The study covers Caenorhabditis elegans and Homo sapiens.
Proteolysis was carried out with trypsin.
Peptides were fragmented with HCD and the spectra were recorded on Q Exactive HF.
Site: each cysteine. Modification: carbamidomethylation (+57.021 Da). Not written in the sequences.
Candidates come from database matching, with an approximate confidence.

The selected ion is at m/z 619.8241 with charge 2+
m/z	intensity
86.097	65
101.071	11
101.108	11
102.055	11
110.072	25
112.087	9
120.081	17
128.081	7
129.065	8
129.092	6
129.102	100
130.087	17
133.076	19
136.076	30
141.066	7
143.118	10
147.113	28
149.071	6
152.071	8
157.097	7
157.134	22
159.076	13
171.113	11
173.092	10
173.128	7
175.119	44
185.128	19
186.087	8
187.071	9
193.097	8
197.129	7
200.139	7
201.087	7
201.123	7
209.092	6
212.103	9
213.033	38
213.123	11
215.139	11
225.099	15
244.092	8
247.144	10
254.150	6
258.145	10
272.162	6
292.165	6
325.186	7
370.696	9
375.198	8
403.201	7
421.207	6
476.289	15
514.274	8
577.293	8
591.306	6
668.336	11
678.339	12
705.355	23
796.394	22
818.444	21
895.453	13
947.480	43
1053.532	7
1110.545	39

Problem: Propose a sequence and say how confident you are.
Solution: KYEINDLTSR [0.99]

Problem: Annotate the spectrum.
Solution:
| m/z | ion |
|---|---|
| 175.119 | y1 |
| 476.289 | y4 |
| 591.306 | y5 |
| 705.355 | y6 |
| 818.444 | y7 |
| 947.480 | y8 |
| 1110.545 | y9 |
| 292.165 | b2 |
| 421.207 | b3 |
| 403.201 | b3-H2O |
| 101.108 | a1 |
| 86.097 | imm L/I |
| 102.055 | imm E |
| 112.087 | imm R-NH3 |
| 136.076 | imm Y |

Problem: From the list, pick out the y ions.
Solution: y1, y4, y5, y6, y7, y8 and y9.

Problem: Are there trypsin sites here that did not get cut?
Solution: 1, located after K1.

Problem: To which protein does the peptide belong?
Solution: Rootletin-like coiled-coil domain-containing protein (lfi-1, A0A5E4LWV7, Caenorhabditis elegans), residues 1570 to 1579.